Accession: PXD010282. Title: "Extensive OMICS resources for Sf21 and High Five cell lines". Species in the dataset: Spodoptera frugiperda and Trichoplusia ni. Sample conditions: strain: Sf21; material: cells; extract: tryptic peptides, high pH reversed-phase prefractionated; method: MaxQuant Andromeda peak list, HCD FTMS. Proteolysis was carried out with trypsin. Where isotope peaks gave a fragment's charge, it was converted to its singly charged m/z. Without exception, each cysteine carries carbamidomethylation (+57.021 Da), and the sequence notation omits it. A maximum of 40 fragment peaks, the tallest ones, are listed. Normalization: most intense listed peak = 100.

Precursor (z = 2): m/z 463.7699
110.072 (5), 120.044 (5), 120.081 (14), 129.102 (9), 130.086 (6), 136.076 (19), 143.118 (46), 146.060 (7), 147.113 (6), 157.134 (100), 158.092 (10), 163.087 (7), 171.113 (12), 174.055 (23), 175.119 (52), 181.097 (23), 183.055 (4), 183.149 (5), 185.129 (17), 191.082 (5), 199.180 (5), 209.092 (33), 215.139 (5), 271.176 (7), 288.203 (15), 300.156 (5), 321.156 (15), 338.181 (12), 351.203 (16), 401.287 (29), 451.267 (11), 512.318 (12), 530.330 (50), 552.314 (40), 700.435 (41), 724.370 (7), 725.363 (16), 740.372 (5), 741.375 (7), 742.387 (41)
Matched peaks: 158.092 [y1-NH3]; 175.119 [y1]; 209.092 [b2-H2O]; 271.176 [y2-NH3]; 288.203 [y2]; 300.156 [GLE internal]; 401.287 [y3]; 512.318 [y4-H2O]; 530.330 [y4]; 700.435 [y6]
Best hit: EPGLELLR
How sure: secure
Modified residues: none
Molecular formula: C41H71N11O13
Error: +2.1 ppm
Matched intensity: 34%
Backbone bonds with an ion: 5 of 7
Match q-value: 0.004